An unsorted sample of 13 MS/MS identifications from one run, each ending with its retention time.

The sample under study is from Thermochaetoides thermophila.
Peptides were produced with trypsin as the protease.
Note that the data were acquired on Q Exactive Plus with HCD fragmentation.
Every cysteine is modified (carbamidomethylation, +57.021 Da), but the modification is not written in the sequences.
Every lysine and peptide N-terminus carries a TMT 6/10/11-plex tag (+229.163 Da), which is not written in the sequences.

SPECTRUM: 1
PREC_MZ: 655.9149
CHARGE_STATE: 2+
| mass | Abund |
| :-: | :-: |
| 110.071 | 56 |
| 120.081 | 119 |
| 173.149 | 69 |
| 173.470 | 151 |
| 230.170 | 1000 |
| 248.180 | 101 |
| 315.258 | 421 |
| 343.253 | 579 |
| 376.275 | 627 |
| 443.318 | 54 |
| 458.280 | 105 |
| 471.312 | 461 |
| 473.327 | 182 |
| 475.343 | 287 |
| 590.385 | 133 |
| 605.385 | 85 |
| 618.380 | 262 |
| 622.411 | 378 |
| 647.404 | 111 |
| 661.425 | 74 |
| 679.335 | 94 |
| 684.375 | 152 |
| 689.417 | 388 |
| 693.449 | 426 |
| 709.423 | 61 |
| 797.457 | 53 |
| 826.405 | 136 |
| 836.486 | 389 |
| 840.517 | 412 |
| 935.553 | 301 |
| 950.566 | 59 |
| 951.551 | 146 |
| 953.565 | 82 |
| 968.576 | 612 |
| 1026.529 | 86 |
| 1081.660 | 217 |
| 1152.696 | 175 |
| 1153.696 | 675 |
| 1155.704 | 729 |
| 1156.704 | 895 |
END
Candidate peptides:
1) IQFAFVK - 99%
Identified fragments: y1 at 376.275, y2 at 475.343, y3 at 622.411, y4 at 693.449, y5 at 840.517, y6 at 968.576, b1 at 343.253, b2 at 471.312, b3 at 618.380, b4 at 689.417, b5 at 836.486, b6 at 935.553, y3-NH3 at 605.385, y6-NH3 at 951.551, a1 at 315.258, a2 at 443.318, a3 at 590.385, a4 at 661.425, prec-NH3^2+ at 647.404, imm(F) at 120.081, cleaved tag at 230.170
Eluted at 29.6 min

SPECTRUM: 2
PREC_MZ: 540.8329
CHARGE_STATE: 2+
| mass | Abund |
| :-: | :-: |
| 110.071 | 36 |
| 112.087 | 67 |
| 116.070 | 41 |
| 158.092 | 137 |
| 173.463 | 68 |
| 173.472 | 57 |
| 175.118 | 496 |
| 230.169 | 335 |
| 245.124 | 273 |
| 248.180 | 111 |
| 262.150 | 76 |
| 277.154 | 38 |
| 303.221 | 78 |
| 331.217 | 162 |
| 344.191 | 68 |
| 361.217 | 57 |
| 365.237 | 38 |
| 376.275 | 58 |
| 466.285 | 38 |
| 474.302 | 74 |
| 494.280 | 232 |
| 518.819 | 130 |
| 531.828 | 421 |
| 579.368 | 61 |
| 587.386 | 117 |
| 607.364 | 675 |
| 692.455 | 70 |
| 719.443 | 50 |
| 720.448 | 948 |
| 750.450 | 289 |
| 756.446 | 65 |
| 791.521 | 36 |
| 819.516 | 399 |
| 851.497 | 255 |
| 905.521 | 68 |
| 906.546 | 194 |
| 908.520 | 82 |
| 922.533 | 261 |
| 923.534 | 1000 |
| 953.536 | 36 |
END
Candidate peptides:
1) TYLLVSR - 99%
Identified fragments: y1 at 175.118, y2 at 262.150, y3 at 361.217, y4 at 474.302, y5 at 587.386, y6 at 750.450, b1 at 331.217, b2 at 494.280, b3 at 607.364, b4 at 720.448, b5 at 819.516, b6 at 906.546, y1-NH3 at 158.092, y2-NH3 at 245.124, y3-NH3 at 344.191, a1 at 303.221, a2 at 466.285, a3 at 579.368, a4 at 692.455, a5 at 791.521, prec-H2O^2+ at 531.828, YL internal at 277.154, imm(R-NH3) at 112.087, cleaved tag at 230.169
Eluted at 20.7 min

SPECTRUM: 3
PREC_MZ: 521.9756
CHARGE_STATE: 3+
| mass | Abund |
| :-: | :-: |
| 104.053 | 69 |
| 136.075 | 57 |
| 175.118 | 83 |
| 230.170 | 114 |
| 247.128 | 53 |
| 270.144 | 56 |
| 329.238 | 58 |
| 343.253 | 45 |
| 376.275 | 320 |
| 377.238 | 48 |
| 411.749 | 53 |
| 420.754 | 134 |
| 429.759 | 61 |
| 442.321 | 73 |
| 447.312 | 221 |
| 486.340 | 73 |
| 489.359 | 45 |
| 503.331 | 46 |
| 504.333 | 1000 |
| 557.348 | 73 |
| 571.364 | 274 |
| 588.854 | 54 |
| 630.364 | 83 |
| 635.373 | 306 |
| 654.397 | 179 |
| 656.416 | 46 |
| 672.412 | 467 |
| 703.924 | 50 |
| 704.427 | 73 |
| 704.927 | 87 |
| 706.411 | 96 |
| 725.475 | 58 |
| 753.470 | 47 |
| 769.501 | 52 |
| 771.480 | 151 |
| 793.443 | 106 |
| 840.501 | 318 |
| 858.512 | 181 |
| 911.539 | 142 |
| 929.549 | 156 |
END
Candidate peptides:
1) VLETVSAMGAK - 99%
Identified fragments: y1 at 376.275, y2 at 447.312, y3 at 504.333, y4 at 635.373, y5 at 706.411, y6 at 793.443, b1 at 329.238, b2 at 442.321, b3 at 571.364, b4 at 672.412, b5 at 771.480, b6 at 858.512, b7 at 929.549, b4-H2O at 654.397, b5-H2O at 753.470, b6-H2O at 840.501, b7-H2O at 911.539, imm(M) at 104.053, cleaved tag at 230.170
Eluted at 25.8 min

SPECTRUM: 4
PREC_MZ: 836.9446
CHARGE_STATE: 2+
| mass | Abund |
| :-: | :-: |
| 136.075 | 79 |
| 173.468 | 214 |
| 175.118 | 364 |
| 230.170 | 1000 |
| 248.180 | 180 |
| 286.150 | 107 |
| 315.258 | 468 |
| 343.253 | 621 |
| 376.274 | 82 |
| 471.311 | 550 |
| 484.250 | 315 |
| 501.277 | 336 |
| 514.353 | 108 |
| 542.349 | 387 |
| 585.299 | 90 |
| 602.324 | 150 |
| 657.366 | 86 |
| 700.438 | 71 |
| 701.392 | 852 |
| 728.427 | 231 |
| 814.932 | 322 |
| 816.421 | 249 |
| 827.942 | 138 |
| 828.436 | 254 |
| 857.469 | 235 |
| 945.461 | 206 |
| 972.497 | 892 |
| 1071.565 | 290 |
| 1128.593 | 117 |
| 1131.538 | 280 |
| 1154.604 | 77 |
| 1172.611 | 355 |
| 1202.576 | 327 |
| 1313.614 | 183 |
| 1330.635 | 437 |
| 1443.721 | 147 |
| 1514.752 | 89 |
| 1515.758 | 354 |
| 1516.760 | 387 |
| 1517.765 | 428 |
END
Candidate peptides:
1) IQAWEDVTPTQR - 99%
Identified fragments: y1 at 175.118, y4 at 501.277, y5 at 602.324, y6 at 701.392, y7 at 816.421, y8 at 945.461, y9 at 1131.538, y10 at 1202.576, y11 at 1330.635, b1 at 343.253, b2 at 471.311, b3 at 542.349, b4 at 728.427, b5 at 857.469, b6 at 972.497, b7 at 1071.565, b8 at 1172.611, y2-NH3 at 286.150, y4-NH3 at 484.250, y5-NH3 at 585.299, y11-NH3 at 1313.614, b8-H2O at 1154.604, a1 at 315.258, a3 at 514.353, a4 at 700.438, prec-H2O^2+ at 827.942, prec-NH3^2+ at 828.436, cleaved tag at 230.170
Eluted at 23.0 min

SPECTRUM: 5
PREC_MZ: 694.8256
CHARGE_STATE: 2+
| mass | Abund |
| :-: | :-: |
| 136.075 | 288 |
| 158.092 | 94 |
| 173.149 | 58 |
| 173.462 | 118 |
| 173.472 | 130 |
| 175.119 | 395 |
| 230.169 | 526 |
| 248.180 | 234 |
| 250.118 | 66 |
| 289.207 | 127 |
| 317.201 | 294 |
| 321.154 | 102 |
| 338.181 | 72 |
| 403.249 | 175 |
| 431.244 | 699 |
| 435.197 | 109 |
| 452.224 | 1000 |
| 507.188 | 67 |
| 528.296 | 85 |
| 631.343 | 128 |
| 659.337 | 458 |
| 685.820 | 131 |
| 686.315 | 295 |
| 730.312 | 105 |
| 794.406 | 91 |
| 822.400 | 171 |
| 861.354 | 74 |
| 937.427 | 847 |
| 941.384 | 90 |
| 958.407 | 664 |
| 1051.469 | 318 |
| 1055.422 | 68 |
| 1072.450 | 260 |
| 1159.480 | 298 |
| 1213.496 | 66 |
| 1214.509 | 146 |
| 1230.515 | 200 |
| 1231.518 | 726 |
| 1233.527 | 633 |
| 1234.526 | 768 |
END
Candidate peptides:
1) SNPMYDNYR - 99%
Identified fragments: y1 at 175.119, y2 at 338.181, y3 at 452.224, y5 at 730.312, y6 at 861.354, y7 at 958.407, y8 at 1072.450, b1 at 317.201, b2 at 431.244, b3 at 528.296, b4 at 659.337, b5 at 822.400, b6 at 937.427, b7 at 1051.469, y1-NH3 at 158.092, y2-NH3 at 321.154, y3-NH3 at 435.197, y7-NH3 at 941.384, y8-NH3 at 1055.422, a1 at 289.207, a2 at 403.249, a4 at 631.343, a5 at 794.406, prec-H2O^2+ at 685.820, prec-NH3^2+ at 686.315, PMYD internal at 507.188, imm(Y) at 136.075, cleaved tag at 230.169
Eluted at 14.5 min

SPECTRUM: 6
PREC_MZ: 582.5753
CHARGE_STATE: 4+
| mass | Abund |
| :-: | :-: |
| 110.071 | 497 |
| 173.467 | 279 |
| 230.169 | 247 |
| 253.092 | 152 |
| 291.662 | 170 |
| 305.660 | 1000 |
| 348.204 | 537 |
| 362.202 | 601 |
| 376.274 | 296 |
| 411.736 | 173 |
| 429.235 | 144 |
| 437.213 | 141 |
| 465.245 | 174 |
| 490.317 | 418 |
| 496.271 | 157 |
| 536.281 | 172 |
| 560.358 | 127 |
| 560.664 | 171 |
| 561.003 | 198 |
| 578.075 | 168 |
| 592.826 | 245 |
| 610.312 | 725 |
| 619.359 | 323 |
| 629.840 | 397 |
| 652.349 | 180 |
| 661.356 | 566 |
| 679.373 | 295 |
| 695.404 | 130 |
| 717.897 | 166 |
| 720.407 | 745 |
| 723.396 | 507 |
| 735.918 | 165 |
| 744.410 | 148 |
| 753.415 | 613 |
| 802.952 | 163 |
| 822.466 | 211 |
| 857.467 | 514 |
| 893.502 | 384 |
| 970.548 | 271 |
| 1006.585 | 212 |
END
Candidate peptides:
1) HENIVALHDVIHTENK - 99%
Identified fragments: y1 at 376.274, y2 at 490.317, y3 at 619.359, y4 at 720.407, y5 at 857.467, y5^2+ at 429.235, y6 at 970.548, y8^2+ at 592.826, y9^2+ at 661.356, y10^2+ at 717.897, y11^2+ at 753.415, y12^2+ at 802.952, b2 at 496.271, b3 at 610.312, b3^2+ at 305.660, b4 at 723.396, b4^2+ at 362.202, b5 at 822.466, b5^2+ at 411.736, b6 at 893.502, b7 at 1006.585, b9^2+ at 629.840, b10^2+ at 679.373, b11^2+ at 735.918, y9-H2O^2+ at 652.349, y11-H2O^2+ at 744.410, a4 at 695.404, prec-H2O^4+ at 578.075, HD internal at 253.092, ALHD internal at 437.213, LHDV internal at 465.245, imm(H) at 110.071, cleaved tag at 230.169
Eluted at 16.0 min

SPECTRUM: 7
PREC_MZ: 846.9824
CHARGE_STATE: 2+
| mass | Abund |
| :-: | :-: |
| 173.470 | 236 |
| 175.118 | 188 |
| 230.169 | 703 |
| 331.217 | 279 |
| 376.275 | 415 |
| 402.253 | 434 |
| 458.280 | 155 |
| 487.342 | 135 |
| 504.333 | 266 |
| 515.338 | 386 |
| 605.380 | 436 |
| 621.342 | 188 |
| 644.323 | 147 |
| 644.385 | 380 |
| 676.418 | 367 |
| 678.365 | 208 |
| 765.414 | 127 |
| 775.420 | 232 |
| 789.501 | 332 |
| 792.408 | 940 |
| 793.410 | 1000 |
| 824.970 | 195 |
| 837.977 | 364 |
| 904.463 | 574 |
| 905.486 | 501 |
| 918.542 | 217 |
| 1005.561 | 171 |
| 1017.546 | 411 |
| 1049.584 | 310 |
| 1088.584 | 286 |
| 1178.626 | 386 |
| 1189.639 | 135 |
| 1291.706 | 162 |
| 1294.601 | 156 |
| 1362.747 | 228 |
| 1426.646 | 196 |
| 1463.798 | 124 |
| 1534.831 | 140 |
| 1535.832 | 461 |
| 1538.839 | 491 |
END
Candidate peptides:
1) TAIEMELATQK - 99%
Identified fragments: y1 at 376.275, y2 at 504.333, y3 at 605.380, y4 at 676.418, y5 at 789.501, y6 at 918.542, y7 at 1049.584, y8 at 1178.626, y9 at 1291.706, y10 at 1362.747, b1 at 331.217, b2 at 402.253, b3 at 515.338, b4 at 644.385, b5 at 775.420, b6 at 904.463, b7 at 1017.546, b8 at 1088.584, b9 at 1189.639, a3 at 487.342, prec-H2O^2+ at 837.977, cleaved tag at 230.169
Eluted at 24.3 min

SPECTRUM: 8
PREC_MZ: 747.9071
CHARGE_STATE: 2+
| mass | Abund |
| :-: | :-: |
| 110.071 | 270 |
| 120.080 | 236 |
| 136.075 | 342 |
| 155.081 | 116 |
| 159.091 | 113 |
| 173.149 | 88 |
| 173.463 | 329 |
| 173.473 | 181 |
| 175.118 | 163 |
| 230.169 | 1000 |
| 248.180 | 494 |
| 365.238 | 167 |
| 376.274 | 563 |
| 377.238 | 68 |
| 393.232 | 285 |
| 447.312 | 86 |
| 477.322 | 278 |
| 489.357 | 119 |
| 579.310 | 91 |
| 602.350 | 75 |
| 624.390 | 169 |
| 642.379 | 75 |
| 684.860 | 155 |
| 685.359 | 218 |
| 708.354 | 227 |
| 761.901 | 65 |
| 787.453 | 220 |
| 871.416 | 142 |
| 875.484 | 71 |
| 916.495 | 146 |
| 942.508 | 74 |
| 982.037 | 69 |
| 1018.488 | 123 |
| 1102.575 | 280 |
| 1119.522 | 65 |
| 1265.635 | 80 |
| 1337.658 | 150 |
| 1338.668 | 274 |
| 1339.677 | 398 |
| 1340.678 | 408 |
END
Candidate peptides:
1) YWEYFTK - 99%
Identified fragments: y1 at 376.274, y2 at 477.322, y3 at 624.390, y4 at 787.453, y5 at 916.495, y6 at 1102.575, b1 at 393.232, b2 at 579.310, b3 at 708.354, b4 at 871.416, b5 at 1018.488, b6 at 1119.522, a1 at 365.238, imm(F) at 120.080, imm(Y) at 136.075, imm(W) at 159.091, cleaved tag at 230.169
Eluted at 31.3 min

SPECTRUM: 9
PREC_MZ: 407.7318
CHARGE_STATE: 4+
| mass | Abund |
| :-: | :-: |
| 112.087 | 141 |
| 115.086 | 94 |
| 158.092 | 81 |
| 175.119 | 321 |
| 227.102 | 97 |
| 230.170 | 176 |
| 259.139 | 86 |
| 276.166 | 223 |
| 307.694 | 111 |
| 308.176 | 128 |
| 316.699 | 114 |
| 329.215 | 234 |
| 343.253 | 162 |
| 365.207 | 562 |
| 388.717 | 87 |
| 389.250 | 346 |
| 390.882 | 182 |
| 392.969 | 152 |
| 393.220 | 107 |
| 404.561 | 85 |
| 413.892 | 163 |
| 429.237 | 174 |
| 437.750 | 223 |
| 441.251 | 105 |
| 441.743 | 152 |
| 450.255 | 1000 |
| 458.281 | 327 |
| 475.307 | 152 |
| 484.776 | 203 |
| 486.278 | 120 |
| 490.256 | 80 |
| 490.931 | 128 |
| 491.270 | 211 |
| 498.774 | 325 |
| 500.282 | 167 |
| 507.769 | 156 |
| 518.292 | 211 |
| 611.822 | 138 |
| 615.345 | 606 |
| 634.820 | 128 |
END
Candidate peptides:
1) IDRDQRPELTR - 99%
Identified fragments: y1 at 175.119, y2 at 276.166, y3 at 389.250, y4 at 518.292, y5 at 615.345, y5^2+ at 308.176, y7^2+ at 450.255, y8^2+ at 507.769, y9^3+ at 390.882, b1 at 343.253, b2 at 458.281, b3^2+ at 307.694, b4^2+ at 365.207, b5^2+ at 429.237, b8^3+ at 413.892, y1-NH3 at 158.092, y2-NH3 at 259.139, y4-H2O at 500.282, y7-H2O^2+ at 441.251, y7-NH3^2+ at 441.743, y10-NH3^2+ at 634.820, b6-NH3^2+ at 498.774, b8-NH3^2+ at 611.822, PE internal at 227.102, imm(R-NH3) at 112.087, cleaved tag at 230.170
Eluted at 9.6 min

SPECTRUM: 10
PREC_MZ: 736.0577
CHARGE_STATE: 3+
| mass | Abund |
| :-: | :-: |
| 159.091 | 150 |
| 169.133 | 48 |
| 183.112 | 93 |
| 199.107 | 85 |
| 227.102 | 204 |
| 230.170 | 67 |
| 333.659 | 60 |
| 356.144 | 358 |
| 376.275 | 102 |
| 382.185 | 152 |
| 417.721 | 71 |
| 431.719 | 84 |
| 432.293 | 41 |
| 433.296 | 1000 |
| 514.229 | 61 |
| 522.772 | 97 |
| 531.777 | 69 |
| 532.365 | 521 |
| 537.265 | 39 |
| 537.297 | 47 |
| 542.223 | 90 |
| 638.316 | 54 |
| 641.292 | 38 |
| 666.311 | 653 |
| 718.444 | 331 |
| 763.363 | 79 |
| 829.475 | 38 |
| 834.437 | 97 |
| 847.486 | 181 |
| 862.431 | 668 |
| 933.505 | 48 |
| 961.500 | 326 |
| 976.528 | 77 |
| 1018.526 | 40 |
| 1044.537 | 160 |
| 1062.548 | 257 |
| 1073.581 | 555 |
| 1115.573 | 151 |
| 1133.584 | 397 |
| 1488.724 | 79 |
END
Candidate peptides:
1) FCEPVVTAPEEWVGK - 99%
Identified fragments: y1 at 376.275, y2 at 433.296, y3 at 532.365, y4 at 718.444, y5 at 847.486, y6 at 976.528, y7 at 1073.581, y7^2+ at 537.297, b2 at 537.265, b3 at 666.311, b4 at 763.363, b5 at 862.431, b6 at 961.500, b7 at 1062.548, b8 at 1133.584, b11 at 1488.724, y5-H2O at 829.475, b7-H2O at 1044.537, b8-H2O at 1115.573, a3 at 638.316, a5 at 834.437, a6 at 933.505, EP-CO internal at 199.107, EP internal at 227.102, PEE internal at 356.144, PEEW internal at 542.223, PEEWV internal at 641.292, imm(W) at 159.091, cleaved tag at 230.170
Eluted at 30.3 min

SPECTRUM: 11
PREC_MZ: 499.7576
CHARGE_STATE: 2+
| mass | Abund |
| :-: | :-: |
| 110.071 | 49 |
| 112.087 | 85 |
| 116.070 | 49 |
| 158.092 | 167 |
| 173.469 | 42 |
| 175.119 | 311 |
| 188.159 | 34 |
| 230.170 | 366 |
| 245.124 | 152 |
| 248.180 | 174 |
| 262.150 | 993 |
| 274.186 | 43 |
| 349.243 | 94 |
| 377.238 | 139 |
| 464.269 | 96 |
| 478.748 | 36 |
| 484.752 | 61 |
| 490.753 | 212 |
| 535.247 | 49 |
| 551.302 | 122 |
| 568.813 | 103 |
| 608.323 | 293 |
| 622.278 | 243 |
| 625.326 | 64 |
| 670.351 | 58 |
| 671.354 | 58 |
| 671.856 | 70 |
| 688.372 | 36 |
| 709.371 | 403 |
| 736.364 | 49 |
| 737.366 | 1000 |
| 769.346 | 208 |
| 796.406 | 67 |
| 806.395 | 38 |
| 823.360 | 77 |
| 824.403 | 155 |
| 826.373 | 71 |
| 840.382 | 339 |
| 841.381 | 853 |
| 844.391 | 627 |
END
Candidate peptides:
1) FSSGESR - 99%
Identified fragments: y1 at 175.119, y2 at 262.150, y5 at 535.247, y6 at 622.278, b1 at 377.238, b2 at 464.269, b3 at 551.302, b4 at 608.323, b5 at 737.366, b6 at 824.403, y1-NH3 at 158.092, y2-NH3 at 245.124, a1 at 349.243, a5 at 709.371, a6 at 796.406, prec-H2O^2+ at 490.753, imm(R-NH3) at 112.087, cleaved tag at 230.170
Eluted at 9.7 min

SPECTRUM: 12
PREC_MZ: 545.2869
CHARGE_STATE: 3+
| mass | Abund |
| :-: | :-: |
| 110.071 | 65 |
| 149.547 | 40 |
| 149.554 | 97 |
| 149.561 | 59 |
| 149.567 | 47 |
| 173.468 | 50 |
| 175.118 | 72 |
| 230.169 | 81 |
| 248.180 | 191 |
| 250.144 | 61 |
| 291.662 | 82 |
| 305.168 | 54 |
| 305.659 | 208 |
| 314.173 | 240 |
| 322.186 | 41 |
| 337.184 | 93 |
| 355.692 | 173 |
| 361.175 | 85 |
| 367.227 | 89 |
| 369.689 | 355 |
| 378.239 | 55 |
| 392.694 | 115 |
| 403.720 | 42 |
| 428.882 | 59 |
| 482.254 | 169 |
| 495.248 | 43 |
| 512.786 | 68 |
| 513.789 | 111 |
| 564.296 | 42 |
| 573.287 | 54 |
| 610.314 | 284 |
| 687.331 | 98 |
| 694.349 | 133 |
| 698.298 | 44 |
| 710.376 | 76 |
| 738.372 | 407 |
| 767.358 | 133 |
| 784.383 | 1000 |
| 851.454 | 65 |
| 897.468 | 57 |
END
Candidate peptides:
1) HNQQIPNNHFR - 99%
Identified fragments: y1 at 175.118, y2 at 322.186, y4 at 573.287, y5 at 687.331, y6 at 784.383, y6^2+ at 392.694, y7 at 897.468, b1 at 367.227, b3^2+ at 305.168, y6-NH3 at 767.358, imm(H) at 110.071, cleaved tag at 230.169
Eluted at 7.9 min

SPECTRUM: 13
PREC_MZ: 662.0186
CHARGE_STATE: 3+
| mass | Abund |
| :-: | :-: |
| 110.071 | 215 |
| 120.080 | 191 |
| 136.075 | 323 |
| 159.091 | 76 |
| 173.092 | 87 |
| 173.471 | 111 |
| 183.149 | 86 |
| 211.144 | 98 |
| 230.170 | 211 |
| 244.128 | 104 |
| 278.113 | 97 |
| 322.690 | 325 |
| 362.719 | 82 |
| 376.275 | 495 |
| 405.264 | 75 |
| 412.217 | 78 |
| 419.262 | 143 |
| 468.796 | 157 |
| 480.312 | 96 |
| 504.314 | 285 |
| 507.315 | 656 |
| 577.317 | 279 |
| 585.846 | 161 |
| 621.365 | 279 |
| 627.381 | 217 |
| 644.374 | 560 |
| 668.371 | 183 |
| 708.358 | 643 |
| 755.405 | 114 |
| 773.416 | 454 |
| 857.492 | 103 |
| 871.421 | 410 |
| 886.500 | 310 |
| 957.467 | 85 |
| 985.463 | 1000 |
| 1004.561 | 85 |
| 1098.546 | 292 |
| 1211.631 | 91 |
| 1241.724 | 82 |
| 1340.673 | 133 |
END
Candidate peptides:
1) FAEMYNILEHMK - 99%
Identified fragments: y1 at 376.275, y2 at 507.315, y3 at 644.374, y3^2+ at 322.690, y4 at 773.416, y5 at 886.500, b3 at 577.317, b4 at 708.358, b5 at 871.421, b6 at 985.463, b7 at 1098.546, b8 at 1211.631, b9 at 1340.673, y4-H2O at 755.405, a6 at 957.467, YN internal at 278.113, imm(H) at 110.071, imm(F) at 120.080, imm(Y) at 136.075, cleaved tag at 230.170
Eluted at 34.2 min